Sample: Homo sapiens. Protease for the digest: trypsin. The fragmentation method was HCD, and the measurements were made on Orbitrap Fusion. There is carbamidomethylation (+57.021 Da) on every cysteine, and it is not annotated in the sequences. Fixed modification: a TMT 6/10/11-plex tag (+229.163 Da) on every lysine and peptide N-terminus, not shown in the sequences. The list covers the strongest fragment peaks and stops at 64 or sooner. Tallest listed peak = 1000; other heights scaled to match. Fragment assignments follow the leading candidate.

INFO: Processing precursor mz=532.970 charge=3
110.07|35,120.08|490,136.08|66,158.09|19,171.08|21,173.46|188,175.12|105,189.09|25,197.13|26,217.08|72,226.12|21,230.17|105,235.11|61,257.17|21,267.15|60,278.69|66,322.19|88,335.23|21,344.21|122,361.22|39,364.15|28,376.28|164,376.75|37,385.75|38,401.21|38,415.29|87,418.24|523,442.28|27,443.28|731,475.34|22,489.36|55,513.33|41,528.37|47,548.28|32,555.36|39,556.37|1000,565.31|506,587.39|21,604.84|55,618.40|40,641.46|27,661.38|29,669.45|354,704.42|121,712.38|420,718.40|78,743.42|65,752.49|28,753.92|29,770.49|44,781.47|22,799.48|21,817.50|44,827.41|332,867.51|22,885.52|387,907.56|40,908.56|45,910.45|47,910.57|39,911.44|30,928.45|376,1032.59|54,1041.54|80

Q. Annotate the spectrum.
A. y1 175.12, y3 361.22, y4 418.24, y5 565.31, y6 712.38, y7 827.41, y8 928.45, y9 1041.54, b1 344.21, b2 443.28, b3 556.37, b4 669.45, b5 770.49, b6 885.52, b7 1032.59, y1-17 158.09, y4-17 401.21, y5-17 548.28, b5-18 752.49, b6-18 867.51, a2 415.29, a3 528.37, a4 641.46, TD-28 internal 189.09, TD internal 217.08, TDF internal 364.15, immonium F 120.08, tag ion 230.17

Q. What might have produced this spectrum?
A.
1) NVLITDFFGSVR: 99%

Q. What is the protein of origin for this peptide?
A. GPI-anchor transamidase (PIGK, Q92643), residues 297 to 308.

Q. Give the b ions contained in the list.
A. b1, b2, b3, b4, b5, b6 and b7.